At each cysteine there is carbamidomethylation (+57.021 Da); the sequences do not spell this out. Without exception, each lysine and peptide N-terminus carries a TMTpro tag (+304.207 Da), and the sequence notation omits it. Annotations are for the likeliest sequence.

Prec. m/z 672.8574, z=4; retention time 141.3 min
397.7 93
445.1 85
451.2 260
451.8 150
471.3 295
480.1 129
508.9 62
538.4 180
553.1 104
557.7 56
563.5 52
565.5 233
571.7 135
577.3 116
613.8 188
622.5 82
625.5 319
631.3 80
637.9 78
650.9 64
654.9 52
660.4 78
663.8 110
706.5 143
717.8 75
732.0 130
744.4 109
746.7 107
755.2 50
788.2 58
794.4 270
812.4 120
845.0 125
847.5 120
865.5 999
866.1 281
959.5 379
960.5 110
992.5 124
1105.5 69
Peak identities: 451.2 -> y1 | 538.4 -> y2 | 625.5 -> y3 | 732.0 -> y10^2 | 865.5 -> y13^2 | 812.4 -> b5 | 959.5 -> b6 | 613.8 -> b9^2 | 845.0 -> b13^2 | 794.4 -> b5-18 | 960.5 -> b6 isotope
Potential peptides:
* YAGESFPGIYDALFDISSK 0.90
Mods: only the fixed ones; Elemental formula: C113[13C]14H188N22[15N]4O37; Monoisotopic mass: 2687.3980 Da; Precursor error: +0.9 ppm; Bond coverage: 7 of 18; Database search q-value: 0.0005; Neutral mass: 2687.400 Da; Residues whose order the peaks leave open: Y1-S5, P7-I9, Y10-L13, F14-I16

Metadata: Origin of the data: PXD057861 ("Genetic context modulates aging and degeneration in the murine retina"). The analysed material came from Mus musculus. The sample: material: retina; mixed conditions: nine mouse strains at 4, 12 and 18 months, both sexes, plus pooled carrier channel. Proteolysis: trypsin. Instrument = Orbitrap Eclipse; fragmentation = CID. MS2 resolution: low (0.5 m/z tolerance).